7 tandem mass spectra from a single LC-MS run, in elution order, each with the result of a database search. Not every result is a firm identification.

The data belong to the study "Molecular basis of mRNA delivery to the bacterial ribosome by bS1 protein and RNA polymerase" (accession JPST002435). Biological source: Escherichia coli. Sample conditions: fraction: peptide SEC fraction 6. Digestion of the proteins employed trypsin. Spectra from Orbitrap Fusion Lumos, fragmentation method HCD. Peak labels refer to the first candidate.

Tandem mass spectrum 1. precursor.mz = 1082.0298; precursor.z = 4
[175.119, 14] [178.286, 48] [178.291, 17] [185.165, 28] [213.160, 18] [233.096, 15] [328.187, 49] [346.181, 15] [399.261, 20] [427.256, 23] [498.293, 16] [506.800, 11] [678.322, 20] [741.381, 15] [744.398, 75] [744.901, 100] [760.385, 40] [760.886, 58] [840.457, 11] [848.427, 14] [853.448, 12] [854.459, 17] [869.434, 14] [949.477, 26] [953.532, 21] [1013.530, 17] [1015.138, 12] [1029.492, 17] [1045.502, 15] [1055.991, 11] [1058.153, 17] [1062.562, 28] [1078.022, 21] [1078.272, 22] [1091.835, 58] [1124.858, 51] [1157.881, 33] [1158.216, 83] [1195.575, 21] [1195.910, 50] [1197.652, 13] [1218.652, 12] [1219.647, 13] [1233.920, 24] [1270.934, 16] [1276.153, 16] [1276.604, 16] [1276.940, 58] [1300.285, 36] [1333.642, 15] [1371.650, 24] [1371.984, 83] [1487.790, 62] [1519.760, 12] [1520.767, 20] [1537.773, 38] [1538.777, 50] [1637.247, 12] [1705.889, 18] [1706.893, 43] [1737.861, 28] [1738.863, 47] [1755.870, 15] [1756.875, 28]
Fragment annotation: {"175.12": "y1 +R", "506.80": "y8^2+", "840.46": "y15^2+", "1015.14": "y27^3+", "1058.15": "y28^3+ +E", "1637.25": "y29^2+ +T", "1091.84": "y29^3+", "1124.86": "y30^3+ +V", "1157.88": "y31^3+ +V", "1195.58": "y32^3+ +L", "1233.92": "y33^3+ +D", "1276.60": "y34^3+ +Q", "1300.29": "y35^3+ +A", "1371.65": "y37^3+ +DV", "213.16": "b2 +LV", "328.19": "b3 +D", "427.26": "b4 +V", "498.29": "b5 +A", "741.38": "b7 +QD", "854.46": "b8 +L", "953.53": "b9 +V", "185.17": "a2", "399.26": "a4", "1158.22": "y31^3+ iso1", "1195.91": "y32^3+ iso1", "1276.94": "y34^3+ iso1", "1371.98": "y37^3+ iso1"}
Putative IDs:
* LVDVAQDLVVTEDDC(+57.02)GTHEGIMM(+15.99)TPVIEGGDVKEPLRDR: 45%
* LVDVAQDLVVTEDDC(+57.02)GTHEGIM(+15.99)MTPVIEGGDVKEPLRDR: 45%
Too few site-determining ions to place the modification firmly.
From protein: DNA-directed RNA polymerase subunit beta' (rpoC, P0A8T8); Position in protein: 800-838; Species: Escherichia coli; Neutral mass: 4324.090 Da

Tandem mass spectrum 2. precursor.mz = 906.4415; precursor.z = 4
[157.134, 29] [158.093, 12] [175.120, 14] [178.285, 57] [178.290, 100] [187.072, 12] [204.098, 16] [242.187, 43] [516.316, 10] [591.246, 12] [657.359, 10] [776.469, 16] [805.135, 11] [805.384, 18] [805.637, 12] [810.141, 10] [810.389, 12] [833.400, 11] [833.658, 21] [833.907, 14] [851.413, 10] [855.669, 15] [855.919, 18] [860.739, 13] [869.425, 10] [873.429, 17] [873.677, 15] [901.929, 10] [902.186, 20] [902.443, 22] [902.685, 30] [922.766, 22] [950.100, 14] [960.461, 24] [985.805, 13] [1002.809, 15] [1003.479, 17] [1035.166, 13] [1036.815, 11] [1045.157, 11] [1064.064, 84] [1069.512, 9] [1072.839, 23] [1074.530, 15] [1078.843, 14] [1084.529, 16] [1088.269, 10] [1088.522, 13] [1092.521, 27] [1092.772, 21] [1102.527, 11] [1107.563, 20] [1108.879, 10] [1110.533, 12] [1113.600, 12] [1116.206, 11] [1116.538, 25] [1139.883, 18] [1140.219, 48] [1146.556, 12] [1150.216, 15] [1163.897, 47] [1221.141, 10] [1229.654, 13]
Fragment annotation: {"175.12": "y1 +R", "516.32": "y4 +VLE", "776.47": "y6 +FI", "1107.56": "y9 +GNC(+57.02)", "1146.56": "y31^3+", "1069.51": "b30^3+", "1150.22": "b32^3+ +LE", "158.09": "a2", "901.93": "p-H2O^4+", "902.19": "p-NH3^4+", "902.44": "p-NH3^4+ iso1", "902.69": "p-NH3^4+ iso2"}
Putative IDs:
* NADGELEVTTTGHQGSHIFSSFSLGNC(+57.02)FIVLER: 60%
* anything else: 40%
Neutral mass: 3621.737 Da

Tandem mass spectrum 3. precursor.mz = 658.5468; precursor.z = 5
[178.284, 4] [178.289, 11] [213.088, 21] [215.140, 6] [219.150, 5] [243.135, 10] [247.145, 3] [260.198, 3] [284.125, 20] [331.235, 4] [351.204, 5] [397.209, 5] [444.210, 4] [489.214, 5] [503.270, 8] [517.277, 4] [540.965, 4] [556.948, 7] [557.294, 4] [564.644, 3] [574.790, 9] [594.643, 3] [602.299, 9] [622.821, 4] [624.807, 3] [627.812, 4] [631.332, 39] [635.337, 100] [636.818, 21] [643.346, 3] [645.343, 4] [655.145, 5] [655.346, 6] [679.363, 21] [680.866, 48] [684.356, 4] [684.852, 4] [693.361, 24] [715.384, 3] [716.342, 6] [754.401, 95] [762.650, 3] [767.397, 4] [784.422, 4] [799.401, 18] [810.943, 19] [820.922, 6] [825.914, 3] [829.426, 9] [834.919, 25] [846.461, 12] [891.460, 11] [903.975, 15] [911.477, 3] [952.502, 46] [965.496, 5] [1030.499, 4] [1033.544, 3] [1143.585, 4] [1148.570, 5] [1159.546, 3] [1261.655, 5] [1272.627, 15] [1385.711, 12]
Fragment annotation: {"260.20": "y2 +IK", "331.24": "y3 +A", "1033.54": "y9", "517.28": "y9^2+", "1148.57": "y10 +D", "574.79": "y10^2+", "1261.66": "y11 +I", "631.33": "y11^2+", "680.87": "y12^2+ +V", "754.40": "y13^2+ +F", "503.27": "y13^3+", "810.94": "y14^2+ +L", "540.97": "y14^3+", "846.46": "y15^2+ +A", "564.64": "y15^3+", "903.98": "y16^2+ +D", "952.50": "y17^2+ +P", "635.34": "y17^3+", "911.48": "y26^3+", "243.14": "b2 +LE", "444.21": "b4 +NS", "557.29": "b5 +L", "784.42": "b8 +GGI", "1272.63": "b13", "636.82": "b13^2+", "1385.71": "b14 +L", "693.36": "b14^2+", "799.40": "b16^2+ +PD", "834.92": "b17^2+ +A", "891.46": "b18^2+ +L", "622.82": "y11-NH3^2+", "767.40": "b8-NH3", "627.81": "b13-H2O^2+", "684.36": "b14-H2O^2+", "684.85": "b14-NH3^2+", "825.91": "b17-H2O^2+", "215.14": "a2", "655.15": "p-NH3^5+", "213.09": "int. PD", "219.15": "int. FV-CO", "247.15": "int. FV", "284.13": "int. PDA", "397.21": "int. LPDA", "643.35": "int. PDALFV", "655.35": "p-NH3^5+ iso1"}
Putative IDs:
* LENSLGGIKDMGGLPDALFVIDADHEHIAIK: 99%
Mass error: +3.5 ppm; Share of listed intensity explained: 85%; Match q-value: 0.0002; From protein: Small ribosomal subunit protein uS2 (rpsB, P0A7V2); Position in protein: 144-174; Species: Escherichia coli; Neutral mass: 3287.698 Da; Residues the ladder does not order: L1-E2, N3-S4, G6-I8, K9-G13, A23-I28, I30-K31

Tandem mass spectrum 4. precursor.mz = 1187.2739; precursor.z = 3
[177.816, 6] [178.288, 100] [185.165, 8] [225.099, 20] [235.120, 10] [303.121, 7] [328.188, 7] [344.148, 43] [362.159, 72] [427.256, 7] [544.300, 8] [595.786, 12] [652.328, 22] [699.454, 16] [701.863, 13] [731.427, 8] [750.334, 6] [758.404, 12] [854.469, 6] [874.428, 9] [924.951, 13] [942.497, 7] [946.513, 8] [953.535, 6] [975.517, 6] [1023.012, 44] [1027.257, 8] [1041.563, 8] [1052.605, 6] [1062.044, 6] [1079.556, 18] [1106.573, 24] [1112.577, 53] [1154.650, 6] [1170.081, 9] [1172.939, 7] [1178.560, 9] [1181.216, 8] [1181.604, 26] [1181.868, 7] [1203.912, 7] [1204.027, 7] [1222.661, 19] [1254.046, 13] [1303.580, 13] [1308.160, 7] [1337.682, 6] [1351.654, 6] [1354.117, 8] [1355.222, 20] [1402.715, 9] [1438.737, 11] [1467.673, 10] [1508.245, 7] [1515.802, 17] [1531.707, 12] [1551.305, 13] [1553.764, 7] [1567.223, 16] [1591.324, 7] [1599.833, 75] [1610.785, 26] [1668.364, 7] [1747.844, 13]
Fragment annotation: {"946.51": "y8", "1222.66": "y10 +YL", "1337.68": "y11 +D", "1438.74": "y12 +T", "1553.76": "y13 +D", "1610.79": "y14 +G", "1747.84": "y15 +H", "874.43": "y15^2+", "924.95": "y16^2+ +T", "1023.01": "y18^2+ +PV", "1079.56": "y19^2+ +L", "1355.22": "y24^2+", "1551.31": "y27^2+ +YQT", "1599.83": "y28^2+ +P", "1668.36": "y29^2+ +H", "1112.58": "y29^3+", "225.10": "b2 +SH", "362.16": "b3 +H", "750.33": "b6 +PYQ", "595.79": "b10^2+", "652.33": "b11^2+ +L", "1402.72": "b12 +V", "701.86": "b12^2+", "1515.80": "b13 +L", "758.40": "b13^2+", "975.52": "b17^2+", "1591.32": "y28-NH3^2+", "344.15": "b3-H2O", "1181.60": "p-NH3^3+", "235.12": "int. HP"}
Putative IDs:
* SHHPYQTPELLVLPVTHGDTDYLSWLNASLR: 99%
Mass error: +2.9 ppm; Share of listed intensity explained: 61%; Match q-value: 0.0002; From protein: Divalent-cation tolerance protein CutA (cutA, P69489); Position in protein: 82-112; Species: Escherichia coli; Neutral mass: 3558.800 Da; Residues the ladder does not order: S1-H2, Y5-Q6, P8-L10, P14-V15, Y22-L23, S24-R31

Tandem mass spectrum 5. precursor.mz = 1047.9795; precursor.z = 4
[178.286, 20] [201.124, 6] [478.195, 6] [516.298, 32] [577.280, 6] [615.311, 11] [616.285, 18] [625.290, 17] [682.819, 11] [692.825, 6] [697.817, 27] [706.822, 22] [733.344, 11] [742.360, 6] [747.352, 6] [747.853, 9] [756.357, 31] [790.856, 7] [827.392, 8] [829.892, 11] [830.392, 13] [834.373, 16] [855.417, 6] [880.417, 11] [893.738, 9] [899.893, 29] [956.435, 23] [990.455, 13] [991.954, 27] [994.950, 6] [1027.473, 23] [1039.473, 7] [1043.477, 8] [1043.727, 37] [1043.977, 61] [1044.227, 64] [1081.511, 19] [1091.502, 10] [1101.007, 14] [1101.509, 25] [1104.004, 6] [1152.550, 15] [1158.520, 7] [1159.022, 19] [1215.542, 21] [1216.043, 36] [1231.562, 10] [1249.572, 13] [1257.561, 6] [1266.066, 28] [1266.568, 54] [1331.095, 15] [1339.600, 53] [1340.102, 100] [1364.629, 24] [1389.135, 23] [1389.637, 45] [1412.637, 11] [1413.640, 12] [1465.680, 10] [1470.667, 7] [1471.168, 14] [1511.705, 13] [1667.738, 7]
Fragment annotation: {"516.30": "y4", "855.42": "y7 +SHD", "1081.51": "y9 +PE", "1152.55": "y10 +A", "1364.63": "y12 +PD", "682.82": "y12^2+", "1465.68": "y13 +T", "733.34": "y13^2+", "790.86": "y14^2+ +D", "1667.74": "y15 +S", "834.37": "y15^2+", "899.89": "y16^2+ +M", "956.44": "y17^2+ +L", "991.95": "y18^2+ +A", "1027.47": "y19^2+ +A", "1101.01": "y20^2+ +F", "1158.52": "y21^2+ +D", "1215.54": "y22^2+ +N", "1266.07": "y23^2+ +T", "1339.60": "y24^2+ +F", "1389.14": "y25^2+ +V", "1470.67": "y26^2+ +Y", "201.12": "b2 +VT", "615.31": "b6", "827.39": "b8 +PD", "990.46": "b9 +Y", "1091.50": "b10 +T", "1249.57": "b12 +GT", "625.29": "b12^2+", "1412.64": "b13 +Y", "706.82": "b13^2+", "1511.71": "b14 +V", "756.36": "b14^2+", "829.89": "b15^2+ +F", "880.42": "b16^2+ +T", "994.95": "b18^2+ +ND", "1104.00": "b20^2+ +FA", "1257.56": "b35^3+", "1331.10": "y24-NH3^2+", "1231.56": "b12-H2O", "616.29": "b12-H2O^2+", "697.82": "b13-H2O^2+", "747.35": "b14-H2O^2+", "1043.48": "p-H2O^4+", "1043.73": "p-NH3^4+", "478.20": "int. FTND", "747.85": "b14-H2O^2+ iso1", "830.39": "b15^2+ iso1", "1043.98": "p-NH3^4+ iso1", "1044.23": "p-NH3^4+ iso2", "1101.51": "y20^2+ iso1", "1159.02": "y21^2+ iso1", "1216.04": "y22^2+ iso1", "1266.57": "y23^2+ iso1", "1340.10": "y24^2+ iso1", "1389.64": "y25^2+ iso1", "1413.64": "b13 iso1", "1471.17": "y26^2+ iso1"}
Putative IDs:
* VTGDKNPDYTGTYVFTNDFAALMSDTPDAPESHDPLMR: 99%
Mass error: +3.8 ppm; Share of listed intensity explained: 96%; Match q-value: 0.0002; From protein: Galactose-1-phosphate uridylyltransferase (galT, P09148); Position in protein: 61-98; Species: Escherichia coli; Neutral mass: 4187.889 Da; Residues the ladder does not order: V1-T2, G3-N6, P7-D8, G11-T12, P27-D28, P30-E31, S32-D34, L36-R38

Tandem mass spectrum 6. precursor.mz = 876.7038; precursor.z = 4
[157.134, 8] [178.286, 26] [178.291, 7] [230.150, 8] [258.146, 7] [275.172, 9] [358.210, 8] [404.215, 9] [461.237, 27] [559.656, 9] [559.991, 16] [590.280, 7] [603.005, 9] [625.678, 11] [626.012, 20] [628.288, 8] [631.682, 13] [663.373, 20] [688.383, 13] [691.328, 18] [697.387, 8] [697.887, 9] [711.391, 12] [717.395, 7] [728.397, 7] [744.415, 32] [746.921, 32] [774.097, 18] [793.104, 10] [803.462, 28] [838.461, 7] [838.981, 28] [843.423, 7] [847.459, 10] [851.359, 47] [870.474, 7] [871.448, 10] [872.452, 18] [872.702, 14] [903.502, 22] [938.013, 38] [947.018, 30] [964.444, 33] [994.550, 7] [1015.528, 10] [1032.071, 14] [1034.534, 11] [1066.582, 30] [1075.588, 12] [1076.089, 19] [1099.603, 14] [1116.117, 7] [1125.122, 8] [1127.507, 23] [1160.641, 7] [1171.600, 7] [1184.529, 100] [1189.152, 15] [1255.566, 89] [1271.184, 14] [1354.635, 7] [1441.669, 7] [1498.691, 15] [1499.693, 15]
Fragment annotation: {"275.17": "y2 +QK", "404.22": "y3 +E", "461.24": "y4 +G", "590.28": "y5 +E", "691.33": "y6 +T", "851.36": "y7 +C(+57.02)", "964.44": "y8 +L", "1127.51": "y9 +Y", "1184.53": "y10 +G", "1255.57": "y11 +A", "628.29": "y11^2+", "1354.64": "y12 +V", "1441.67": "y13 +S", "1498.69": "y14 +G", "230.15": "b2 +TK", "358.21": "b3 +Q", "697.39": "b14^2+", "746.92": "b15^2+ +V", "803.46": "b16^2+ +L", "838.98": "b17^2+ +A", "559.66": "b17^3+", "903.50": "b18^2+ +E", "947.02": "b19^2+ +S", "631.68": "b19^3+", "1032.07": "b21^2+ +IG", "688.38": "b21^3+", "1075.59": "b22^2+ +S", "717.40": "b22^3+", "1125.12": "b23^2+ +V", "1160.64": "b24^2+ +A", "774.10": "b24^3+", "1189.15": "b25^2+ +G", "793.10": "b25^3+", "847.46": "b26^3+ +Y", "258.15": "y2-NH3", "938.01": "b19-H2O^2+", "994.55": "b20-H2O^2+", "1066.58": "b22-H2O^2+", "1116.12": "b23-H2O^2+", "872.45": "p-NH3^4+", "559.99": "b17^3+ iso1", "697.89": "b14^2+ iso1", "872.70": "p-NH3^4+ iso1", "1076.09": "b22^2+ iso1", "1499.69": "y14 iso1"}
Putative IDs:
* TKQPFGLLHGGASVVLAESIGSVAGYLC(+57.02)TEGEQK: 99%
Mass error: +2.7 ppm; Share of listed intensity explained: 79%; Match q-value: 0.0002; From protein: 1,4-dihydroxy-2-naphthoyl-CoA hydrolase (menI, P77781); Position in protein: 46-79; Species: Escherichia coli; Neutral mass: 3502.786 Da; Residues the ladder does not order: T1-K2, P4-V14, Q33-K34

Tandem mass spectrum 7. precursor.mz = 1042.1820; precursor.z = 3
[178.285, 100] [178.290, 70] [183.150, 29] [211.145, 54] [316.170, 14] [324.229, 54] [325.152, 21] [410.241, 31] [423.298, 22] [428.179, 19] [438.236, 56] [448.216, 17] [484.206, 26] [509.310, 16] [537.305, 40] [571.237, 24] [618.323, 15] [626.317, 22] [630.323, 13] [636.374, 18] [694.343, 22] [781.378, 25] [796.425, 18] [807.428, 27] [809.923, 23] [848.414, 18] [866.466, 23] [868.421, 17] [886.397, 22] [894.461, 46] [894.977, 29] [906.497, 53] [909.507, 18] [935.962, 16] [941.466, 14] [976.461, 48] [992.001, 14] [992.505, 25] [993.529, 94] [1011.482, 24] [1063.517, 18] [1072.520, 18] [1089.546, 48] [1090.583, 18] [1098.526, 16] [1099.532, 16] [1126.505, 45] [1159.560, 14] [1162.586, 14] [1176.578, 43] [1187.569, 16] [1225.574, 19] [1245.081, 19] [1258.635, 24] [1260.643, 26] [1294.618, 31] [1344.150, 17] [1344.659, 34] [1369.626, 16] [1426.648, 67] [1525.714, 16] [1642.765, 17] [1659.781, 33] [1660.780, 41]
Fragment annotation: {"448.22": "y4", "618.32": "y6 +GL", "848.41": "y8 +TE", "1011.48": "y9 +Y", "1126.51": "y10 +D", "1225.57": "y11 +V", "1369.63": "y13 +GS", "1426.65": "y14 +G", "1525.71": "y15 +V", "1187.57": "y22^2+", "1245.08": "y23^2+ +D", "1294.62": "y24^2+ +V", "1344.15": "y25^2+ +V", "325.15": "b4", "438.24": "b5 +L", "537.31": "b6 +V", "636.37": "b7 +V", "410.24": "a5", "509.31": "a6", "1344.66": "y25^2+ iso1"}
Putative IDs:
* (-17.03)-QGVGLVVDPM(+15.99)SLQYLVGGSVDYTEGLEGSR: 90%
Mass error: +5.5 ppm; Share of listed intensity explained: 29%; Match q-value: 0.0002; From protein: Iron-sulfur cluster insertion protein ErpA (erpA, P0ACC5); Position in protein: 65-94; Species: Escherichia coli; Neutral mass: 3123.524 Da; Residues the ladder does not order: Q1-G4, P9-L15, G18-S19, T23-E24, G25-L26, E27-R30